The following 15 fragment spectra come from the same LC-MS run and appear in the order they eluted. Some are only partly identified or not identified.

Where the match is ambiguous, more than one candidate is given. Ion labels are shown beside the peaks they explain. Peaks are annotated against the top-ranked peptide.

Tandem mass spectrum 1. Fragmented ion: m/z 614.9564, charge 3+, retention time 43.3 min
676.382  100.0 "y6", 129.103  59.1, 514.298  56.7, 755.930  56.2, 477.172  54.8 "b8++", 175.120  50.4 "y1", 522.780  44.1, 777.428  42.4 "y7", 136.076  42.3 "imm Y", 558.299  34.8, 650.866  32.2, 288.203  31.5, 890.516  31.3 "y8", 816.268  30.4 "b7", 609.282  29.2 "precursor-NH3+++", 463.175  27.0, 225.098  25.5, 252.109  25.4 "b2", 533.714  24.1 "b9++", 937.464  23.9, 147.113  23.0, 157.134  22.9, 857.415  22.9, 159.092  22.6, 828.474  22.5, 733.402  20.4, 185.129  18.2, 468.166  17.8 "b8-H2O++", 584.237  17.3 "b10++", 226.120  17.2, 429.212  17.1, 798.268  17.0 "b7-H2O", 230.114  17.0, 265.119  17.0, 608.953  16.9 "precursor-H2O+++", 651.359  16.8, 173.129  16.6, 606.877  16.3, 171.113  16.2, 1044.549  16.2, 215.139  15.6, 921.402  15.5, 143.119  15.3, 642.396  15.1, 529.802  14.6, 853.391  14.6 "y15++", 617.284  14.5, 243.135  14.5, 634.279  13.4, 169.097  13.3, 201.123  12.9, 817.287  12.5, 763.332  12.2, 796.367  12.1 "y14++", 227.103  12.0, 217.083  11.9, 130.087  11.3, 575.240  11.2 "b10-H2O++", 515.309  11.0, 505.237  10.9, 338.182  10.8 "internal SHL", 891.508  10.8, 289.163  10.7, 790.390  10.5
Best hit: HNN[Deamidated]C[Carbamidomethyl]MASHLTPAVYAR
Assignment confidence: 75%
Other contenders: something else (25%)

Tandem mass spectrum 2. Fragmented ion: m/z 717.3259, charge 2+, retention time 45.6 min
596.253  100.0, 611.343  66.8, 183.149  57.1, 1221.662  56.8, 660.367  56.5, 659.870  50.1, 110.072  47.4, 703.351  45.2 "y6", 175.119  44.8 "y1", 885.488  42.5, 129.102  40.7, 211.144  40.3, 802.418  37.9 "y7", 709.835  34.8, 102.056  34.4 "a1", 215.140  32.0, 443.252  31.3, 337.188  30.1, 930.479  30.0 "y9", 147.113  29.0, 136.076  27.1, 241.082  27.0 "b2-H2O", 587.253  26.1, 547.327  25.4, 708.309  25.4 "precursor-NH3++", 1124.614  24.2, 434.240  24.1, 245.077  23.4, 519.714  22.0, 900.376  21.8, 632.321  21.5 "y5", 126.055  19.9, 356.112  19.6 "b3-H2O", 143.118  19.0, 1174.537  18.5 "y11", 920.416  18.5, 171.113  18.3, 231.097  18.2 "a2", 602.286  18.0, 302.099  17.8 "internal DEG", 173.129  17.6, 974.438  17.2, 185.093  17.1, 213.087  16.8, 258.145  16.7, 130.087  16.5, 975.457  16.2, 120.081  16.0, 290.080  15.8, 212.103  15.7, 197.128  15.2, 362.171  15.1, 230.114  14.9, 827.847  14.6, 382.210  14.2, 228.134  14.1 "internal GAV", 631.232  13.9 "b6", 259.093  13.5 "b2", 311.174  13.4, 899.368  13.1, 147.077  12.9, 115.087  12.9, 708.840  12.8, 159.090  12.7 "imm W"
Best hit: EEDEGAVAEAAWR picked at isotope +1
Assignment confidence: 99%
Mods: none; Molecular formula: C60H89N17O24; Protein: Calcium uptake protein 3, mitochondrial (Micu3, Q9CTY5)

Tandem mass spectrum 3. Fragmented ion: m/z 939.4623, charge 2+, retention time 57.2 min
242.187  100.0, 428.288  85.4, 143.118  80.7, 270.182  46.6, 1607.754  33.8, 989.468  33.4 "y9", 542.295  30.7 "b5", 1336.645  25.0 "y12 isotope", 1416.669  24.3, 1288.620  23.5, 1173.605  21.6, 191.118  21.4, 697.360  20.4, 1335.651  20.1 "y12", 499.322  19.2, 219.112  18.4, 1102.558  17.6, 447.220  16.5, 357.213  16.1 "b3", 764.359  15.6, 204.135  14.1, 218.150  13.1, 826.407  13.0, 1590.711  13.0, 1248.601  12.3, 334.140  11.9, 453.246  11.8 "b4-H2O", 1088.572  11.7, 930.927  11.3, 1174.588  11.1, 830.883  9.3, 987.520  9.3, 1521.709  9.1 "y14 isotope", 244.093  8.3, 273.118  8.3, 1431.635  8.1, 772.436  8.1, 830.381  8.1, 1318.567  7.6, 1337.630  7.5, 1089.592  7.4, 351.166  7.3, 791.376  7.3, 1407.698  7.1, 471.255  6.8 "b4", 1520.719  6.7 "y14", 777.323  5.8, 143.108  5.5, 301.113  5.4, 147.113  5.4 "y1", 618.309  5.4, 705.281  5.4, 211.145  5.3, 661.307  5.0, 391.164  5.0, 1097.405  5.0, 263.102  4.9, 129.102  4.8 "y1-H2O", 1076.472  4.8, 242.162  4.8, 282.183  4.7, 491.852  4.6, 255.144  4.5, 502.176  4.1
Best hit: DKLNAAFQGSFPNPENK picked at isotope +1
Assignment confidence: 55%
Other contenders: something else (45%)

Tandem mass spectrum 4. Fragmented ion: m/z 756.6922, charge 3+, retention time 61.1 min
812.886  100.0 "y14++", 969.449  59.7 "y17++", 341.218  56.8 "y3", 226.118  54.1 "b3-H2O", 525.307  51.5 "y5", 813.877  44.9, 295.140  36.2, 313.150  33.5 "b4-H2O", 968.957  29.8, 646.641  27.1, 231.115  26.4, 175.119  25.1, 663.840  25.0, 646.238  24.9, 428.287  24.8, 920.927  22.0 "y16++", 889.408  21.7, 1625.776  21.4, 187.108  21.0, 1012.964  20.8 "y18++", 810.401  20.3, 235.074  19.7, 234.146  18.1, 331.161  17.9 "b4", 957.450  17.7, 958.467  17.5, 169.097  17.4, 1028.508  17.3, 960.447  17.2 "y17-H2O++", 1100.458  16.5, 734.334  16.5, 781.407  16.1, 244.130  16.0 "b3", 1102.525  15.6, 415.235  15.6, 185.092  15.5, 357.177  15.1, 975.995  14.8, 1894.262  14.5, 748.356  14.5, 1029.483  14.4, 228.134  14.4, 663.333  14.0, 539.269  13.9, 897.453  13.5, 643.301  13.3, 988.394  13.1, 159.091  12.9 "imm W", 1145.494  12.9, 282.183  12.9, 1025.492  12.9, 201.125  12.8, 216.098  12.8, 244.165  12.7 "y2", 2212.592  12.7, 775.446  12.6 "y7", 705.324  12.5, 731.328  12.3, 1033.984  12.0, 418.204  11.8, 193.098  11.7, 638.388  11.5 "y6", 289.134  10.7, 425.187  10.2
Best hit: GSVSPSQ[Deamidated]PAGDC[Carbamidomethyl]WYHIPSPPK
Assignment confidence: 80%
Other contenders: GSVSPSQPAGDC[Carbamidomethyl]WYHIPSPPK picked at isotope +1 (5%)
Deamidation and a 13C precursor both add about 1 Da.
Protein: Tectonin beta-propeller repeat-containing protein 1 (Tecpr1, Q80VP0)

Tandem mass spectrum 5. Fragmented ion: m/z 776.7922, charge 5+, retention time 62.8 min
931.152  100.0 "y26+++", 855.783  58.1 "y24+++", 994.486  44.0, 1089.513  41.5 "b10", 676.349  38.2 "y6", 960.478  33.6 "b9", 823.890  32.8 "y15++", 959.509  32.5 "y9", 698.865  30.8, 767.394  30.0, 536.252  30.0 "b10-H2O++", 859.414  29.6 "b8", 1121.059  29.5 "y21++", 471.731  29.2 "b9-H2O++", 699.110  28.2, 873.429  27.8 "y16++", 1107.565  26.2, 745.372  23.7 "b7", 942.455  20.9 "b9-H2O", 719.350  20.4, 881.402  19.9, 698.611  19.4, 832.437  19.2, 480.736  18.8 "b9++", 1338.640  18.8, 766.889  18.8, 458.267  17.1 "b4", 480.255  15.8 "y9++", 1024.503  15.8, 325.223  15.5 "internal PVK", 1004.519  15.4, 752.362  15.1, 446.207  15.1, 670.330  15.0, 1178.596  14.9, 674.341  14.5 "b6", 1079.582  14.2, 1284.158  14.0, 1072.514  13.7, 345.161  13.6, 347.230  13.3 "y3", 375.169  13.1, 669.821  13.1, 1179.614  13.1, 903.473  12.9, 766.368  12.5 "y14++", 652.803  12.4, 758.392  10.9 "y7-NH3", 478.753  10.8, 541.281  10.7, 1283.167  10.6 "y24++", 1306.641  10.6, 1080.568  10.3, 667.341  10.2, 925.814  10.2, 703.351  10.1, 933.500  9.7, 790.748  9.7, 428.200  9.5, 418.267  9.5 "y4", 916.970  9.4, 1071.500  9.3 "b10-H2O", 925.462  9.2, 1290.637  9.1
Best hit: KTEVSEANTEPEPVKPEGLVVN[Deamidated]GKEEEPSVEEALSK
Assignment confidence: 85%
Other contenders: something else (15%)
Mods: deamidation on N22; Molecular formula: C166H271N41O65; Protein: Beta-adducin (Add2, Q9QYB8)

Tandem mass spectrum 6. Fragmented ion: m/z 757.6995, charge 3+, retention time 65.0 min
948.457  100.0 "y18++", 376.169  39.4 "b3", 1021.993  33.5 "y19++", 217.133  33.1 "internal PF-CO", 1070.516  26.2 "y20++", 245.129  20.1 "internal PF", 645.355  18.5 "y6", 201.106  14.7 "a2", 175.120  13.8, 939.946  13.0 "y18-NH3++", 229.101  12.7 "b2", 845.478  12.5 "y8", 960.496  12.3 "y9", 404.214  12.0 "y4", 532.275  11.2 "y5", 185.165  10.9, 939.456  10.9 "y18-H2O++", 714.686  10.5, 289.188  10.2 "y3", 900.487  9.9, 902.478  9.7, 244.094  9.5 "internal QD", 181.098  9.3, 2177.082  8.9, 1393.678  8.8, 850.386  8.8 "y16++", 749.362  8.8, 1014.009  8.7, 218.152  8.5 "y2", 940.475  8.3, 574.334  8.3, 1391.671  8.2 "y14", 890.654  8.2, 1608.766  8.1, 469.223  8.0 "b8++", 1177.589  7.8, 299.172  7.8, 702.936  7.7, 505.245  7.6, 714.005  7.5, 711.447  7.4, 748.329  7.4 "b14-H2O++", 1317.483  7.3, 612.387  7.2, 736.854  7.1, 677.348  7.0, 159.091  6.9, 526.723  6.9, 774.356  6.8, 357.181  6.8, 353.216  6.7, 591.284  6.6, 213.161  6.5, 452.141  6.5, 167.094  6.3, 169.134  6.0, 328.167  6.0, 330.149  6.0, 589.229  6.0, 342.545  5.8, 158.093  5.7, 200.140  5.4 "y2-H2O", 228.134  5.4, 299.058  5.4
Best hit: MPFPVNH[Carbamidomethyl]GASSEDSLLQDAAK
Assignment confidence: 70%
Other contenders: something else (30%)

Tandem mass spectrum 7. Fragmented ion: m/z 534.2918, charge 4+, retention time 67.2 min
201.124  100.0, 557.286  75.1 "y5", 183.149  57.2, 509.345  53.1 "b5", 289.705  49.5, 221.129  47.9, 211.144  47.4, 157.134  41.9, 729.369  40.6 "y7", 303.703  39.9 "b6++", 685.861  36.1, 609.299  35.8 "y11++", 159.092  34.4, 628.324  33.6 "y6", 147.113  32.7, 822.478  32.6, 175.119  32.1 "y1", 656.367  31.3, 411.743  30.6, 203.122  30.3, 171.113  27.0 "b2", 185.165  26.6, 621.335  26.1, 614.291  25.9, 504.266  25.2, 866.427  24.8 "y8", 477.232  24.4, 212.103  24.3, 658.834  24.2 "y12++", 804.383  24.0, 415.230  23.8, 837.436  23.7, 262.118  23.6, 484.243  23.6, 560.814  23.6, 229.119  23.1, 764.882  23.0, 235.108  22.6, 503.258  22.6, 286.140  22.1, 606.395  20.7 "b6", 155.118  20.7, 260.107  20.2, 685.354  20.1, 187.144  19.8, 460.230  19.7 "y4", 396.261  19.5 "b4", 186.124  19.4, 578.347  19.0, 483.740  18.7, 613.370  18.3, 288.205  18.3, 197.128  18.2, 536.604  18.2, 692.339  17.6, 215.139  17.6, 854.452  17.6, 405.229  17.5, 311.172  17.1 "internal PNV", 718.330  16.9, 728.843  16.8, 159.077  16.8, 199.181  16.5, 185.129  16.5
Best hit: LGKPLPPNVGFFHTAPPMGR picked at isotope +1
Assignment confidence: 50%
Other contenders: LGKPLPPN[Deamidated]VGFFHTAPPMGR (45%)
Deamidation and a 13C precursor both add about 1 Da.
Protein: Serine/threonine-protein kinase WNK2 (Wnk2, Q3UH66)

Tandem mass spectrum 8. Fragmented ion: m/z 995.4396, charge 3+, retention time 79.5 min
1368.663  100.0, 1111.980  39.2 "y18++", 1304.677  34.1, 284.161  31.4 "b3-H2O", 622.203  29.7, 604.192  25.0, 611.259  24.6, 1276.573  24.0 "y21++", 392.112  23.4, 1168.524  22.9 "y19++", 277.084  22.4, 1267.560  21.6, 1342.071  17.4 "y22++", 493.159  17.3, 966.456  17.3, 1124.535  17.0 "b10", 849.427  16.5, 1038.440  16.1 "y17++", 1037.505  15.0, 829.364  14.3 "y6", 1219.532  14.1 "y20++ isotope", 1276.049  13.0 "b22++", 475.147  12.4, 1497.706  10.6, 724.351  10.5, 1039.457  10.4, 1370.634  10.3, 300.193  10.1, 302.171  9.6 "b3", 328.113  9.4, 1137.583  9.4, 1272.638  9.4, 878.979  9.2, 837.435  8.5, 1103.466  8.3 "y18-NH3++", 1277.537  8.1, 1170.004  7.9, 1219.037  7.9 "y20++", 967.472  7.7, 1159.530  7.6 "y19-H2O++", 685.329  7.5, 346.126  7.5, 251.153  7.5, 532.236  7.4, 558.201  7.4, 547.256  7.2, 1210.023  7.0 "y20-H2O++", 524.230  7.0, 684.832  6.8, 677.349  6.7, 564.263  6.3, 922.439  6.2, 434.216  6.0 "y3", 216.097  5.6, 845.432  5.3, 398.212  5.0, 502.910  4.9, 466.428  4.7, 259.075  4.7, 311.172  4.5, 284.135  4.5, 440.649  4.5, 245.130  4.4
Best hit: STLMN[Deamidated]TLFNTTFETEEASHHEEC[Carbamidomethyl]VR
Assignment confidence: 70%
Other contenders: STLMNTLFNTTFETEEASHHEEC[Carbamidomethyl]VR picked at isotope +1 (5%); something else (25%)
Deamidation and a 13C precursor both add about 1 Da.

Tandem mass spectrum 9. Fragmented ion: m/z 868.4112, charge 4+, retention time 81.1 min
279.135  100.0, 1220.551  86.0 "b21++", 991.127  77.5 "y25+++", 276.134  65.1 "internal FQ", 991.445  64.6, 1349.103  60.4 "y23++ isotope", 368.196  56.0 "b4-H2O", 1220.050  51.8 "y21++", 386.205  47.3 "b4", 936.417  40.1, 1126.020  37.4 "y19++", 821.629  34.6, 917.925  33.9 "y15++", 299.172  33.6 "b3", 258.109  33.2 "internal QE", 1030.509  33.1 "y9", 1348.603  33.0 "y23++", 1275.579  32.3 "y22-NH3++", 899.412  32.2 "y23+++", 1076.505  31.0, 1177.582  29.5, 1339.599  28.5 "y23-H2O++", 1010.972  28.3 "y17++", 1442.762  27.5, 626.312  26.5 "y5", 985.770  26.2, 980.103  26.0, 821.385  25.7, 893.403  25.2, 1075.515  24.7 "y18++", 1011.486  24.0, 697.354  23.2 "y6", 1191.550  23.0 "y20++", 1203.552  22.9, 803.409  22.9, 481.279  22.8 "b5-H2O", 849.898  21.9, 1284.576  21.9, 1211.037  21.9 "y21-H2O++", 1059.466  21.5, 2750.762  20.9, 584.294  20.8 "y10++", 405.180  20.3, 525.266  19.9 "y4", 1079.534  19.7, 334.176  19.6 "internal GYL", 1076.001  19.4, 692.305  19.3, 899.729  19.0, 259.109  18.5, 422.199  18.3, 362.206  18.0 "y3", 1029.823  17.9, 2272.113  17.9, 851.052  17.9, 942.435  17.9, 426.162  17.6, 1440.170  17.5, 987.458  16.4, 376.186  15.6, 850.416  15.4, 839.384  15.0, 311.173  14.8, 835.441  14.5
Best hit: GLQSIFQEQGMTESVHTWQDHGYLATYTNK picked at isotope +1
Assignment confidence: 60%
Other contenders: GLQSIFQEQ[Deamidated]GMTESVHTWQDHGYLATYTNK (25%); something else (15%)
Deamidation and a 13C precursor both add about 1 Da.
Protein: Spermine synthase (Sms, P97355)

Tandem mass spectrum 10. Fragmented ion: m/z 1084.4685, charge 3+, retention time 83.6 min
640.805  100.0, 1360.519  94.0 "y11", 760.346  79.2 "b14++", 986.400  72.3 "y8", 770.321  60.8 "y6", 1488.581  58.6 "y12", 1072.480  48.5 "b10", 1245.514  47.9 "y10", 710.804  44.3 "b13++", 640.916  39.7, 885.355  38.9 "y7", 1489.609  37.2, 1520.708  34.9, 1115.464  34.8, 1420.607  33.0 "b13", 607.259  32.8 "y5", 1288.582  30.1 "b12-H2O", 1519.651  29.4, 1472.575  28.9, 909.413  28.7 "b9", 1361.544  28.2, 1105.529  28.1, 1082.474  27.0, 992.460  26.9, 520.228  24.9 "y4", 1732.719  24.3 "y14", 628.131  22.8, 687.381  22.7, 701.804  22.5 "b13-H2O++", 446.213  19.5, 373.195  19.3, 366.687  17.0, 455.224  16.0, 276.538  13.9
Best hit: VSQGHN[Deamidated]GDLYFSNVMLQDMQTDYSC[Carbamidomethyl]NAR
Assignment confidence: 80%
Other contenders: VSQ[Deamidated]GHNGDLYFSNVMLQDMQTDYSC[Carbamidomethyl]NAR (5%)
The fragments leave the site open.
Protein: Neurofascin (Nfasc, Q810U3)

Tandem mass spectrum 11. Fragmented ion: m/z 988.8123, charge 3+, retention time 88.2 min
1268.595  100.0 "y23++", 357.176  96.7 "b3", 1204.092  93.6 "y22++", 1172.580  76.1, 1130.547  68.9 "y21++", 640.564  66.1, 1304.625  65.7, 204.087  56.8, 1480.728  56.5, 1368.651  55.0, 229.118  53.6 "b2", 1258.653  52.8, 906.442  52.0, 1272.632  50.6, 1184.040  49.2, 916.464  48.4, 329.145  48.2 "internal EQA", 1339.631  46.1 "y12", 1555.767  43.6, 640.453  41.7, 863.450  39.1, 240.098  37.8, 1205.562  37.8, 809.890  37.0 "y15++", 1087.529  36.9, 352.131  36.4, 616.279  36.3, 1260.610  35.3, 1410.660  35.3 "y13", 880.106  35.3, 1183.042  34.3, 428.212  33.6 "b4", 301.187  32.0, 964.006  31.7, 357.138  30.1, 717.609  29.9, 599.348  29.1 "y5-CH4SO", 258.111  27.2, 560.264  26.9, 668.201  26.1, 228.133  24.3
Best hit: VEQAEFSDLNLVAHANGGFSVDM[Oxidation]EVLR picked at isotope +1
Assignment confidence: 55%
Other contenders: VEQAEFSDLN[Deamidated]LVAHANGGFSVDM[Oxidation]EVLR (25%); something else (20%)
Deamidation and a 13C precursor both add about 1 Da.

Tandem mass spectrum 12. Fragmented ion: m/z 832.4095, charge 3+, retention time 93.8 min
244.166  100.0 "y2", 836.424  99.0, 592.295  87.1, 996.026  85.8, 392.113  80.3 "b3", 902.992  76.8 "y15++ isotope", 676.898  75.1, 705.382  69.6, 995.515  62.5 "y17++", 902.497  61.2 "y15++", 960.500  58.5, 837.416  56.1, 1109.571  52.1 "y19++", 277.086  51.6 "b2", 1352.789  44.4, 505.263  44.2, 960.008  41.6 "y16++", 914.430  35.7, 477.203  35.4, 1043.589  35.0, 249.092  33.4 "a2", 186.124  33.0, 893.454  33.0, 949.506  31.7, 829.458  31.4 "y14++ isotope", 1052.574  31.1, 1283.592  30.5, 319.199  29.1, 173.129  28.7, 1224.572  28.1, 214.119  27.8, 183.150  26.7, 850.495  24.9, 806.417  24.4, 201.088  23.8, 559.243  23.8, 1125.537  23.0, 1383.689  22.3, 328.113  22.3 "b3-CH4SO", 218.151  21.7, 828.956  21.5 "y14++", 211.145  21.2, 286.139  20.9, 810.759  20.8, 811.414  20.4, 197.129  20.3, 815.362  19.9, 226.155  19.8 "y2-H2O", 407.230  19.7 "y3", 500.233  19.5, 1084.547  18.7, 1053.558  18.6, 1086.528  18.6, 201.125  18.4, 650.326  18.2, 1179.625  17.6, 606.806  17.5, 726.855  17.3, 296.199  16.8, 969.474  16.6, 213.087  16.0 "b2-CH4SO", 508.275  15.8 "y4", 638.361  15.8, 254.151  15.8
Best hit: M[Oxidation]EDIADFPVRPSDVWIVTYPK picked at isotope +1
Assignment confidence: 30%
Other contenders: something else (70%)

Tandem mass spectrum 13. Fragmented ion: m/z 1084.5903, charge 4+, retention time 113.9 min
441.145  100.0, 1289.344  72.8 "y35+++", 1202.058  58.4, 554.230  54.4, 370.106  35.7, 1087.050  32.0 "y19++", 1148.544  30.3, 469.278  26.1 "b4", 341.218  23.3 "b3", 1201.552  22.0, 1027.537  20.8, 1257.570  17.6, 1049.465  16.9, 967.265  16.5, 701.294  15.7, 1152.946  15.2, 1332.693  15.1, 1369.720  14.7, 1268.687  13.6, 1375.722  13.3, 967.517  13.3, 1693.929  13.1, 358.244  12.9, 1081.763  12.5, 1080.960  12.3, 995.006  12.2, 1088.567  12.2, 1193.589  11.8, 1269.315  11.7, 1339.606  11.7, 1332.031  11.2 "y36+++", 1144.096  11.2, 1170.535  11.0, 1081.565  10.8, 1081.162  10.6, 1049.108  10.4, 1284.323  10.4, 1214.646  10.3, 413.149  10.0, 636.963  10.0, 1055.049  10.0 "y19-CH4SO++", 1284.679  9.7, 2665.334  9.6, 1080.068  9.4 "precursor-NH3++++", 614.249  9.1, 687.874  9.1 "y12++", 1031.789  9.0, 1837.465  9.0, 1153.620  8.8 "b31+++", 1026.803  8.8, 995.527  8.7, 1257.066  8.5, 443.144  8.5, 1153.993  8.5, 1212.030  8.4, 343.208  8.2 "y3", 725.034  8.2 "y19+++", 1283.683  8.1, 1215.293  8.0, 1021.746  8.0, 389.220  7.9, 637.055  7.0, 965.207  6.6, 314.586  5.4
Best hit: LVQQPQNASTFINRPALGILPPENFVDKLQESLM[Oxidation]SVAPR picked at isotope +1
Assignment confidence: 30%
Other contenders: something else (70%)

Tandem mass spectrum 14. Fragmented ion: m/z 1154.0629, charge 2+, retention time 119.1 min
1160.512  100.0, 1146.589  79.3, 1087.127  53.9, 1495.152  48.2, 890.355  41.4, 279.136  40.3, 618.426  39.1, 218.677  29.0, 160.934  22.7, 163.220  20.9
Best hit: unidentified

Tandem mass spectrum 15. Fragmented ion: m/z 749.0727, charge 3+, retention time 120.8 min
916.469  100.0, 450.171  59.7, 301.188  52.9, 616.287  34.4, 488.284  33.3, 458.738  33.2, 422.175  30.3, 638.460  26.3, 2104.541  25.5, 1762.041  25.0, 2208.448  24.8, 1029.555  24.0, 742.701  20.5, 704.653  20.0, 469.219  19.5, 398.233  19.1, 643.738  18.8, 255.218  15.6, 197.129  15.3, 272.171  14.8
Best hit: unknown

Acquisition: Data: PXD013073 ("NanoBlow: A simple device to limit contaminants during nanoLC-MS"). The sample comes from Mus musculus. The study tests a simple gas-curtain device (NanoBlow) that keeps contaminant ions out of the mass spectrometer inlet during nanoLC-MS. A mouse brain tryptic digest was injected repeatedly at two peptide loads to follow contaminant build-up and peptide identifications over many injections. The sample: material: brain tryptic digest; dose: 100 ng peptide injected. The digesting enzyme was trypsin. The instrument in this experiment was Q Exactive; ions were fragmented by HCD.